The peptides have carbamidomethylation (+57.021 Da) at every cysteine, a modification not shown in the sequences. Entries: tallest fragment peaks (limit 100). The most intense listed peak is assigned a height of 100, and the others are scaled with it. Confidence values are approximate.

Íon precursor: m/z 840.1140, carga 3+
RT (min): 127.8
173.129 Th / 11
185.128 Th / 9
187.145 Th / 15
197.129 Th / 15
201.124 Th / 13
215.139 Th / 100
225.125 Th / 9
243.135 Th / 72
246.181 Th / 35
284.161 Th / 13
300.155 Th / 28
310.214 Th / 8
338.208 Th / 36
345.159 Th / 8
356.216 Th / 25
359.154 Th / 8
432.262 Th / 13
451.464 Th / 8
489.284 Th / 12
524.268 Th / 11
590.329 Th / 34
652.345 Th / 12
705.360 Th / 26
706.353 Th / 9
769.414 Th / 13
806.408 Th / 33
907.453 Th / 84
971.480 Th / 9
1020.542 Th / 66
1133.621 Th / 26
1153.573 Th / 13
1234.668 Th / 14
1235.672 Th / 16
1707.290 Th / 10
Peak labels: 246.18 -> y2, 432.26 -> y3, 489.28 -> y4, 590.33 -> y5, 705.36 -> y6, 806.41 -> y7, 907.45 -> y8, 1020.54 -> y9, 1133.62 -> y10, 1234.67 -> y11, 243.14 -> b2, 356.22 -> b3, 769.41 -> b8, 971.48 -> b10, 225.13 -> b2-H2O, 338.21 -> b3-H2O, 524.27 -> b5-H2O, 1153.57 -> b12-H2O, 215.14 -> a2, 173.13 -> internal LS-CO, 185.13 -> internal LA, 201.12 -> internal LS, 300.16 -> internal LAD, 345.16 -> internal TGW, 1235.67 -> y11 isotope
ID: ELLADAGVSDLSITLLTTDTGWVK
How sure: confident
Theoretical neutral mass: 2517.3214 Da
Error: -0.5 ppm
Intensity explained: 88%
Bonds covered: 14 of 23
Observed mass: 2517.320 Da
Stretches of unproven order: E1-L2, A4-V8, S9-D10, L11-I13, V23-K24

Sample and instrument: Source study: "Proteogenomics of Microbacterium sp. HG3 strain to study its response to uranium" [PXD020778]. The biological material was derived from Microbacterium sp. Protease used: trypsin. Measured on Q Exactive HF.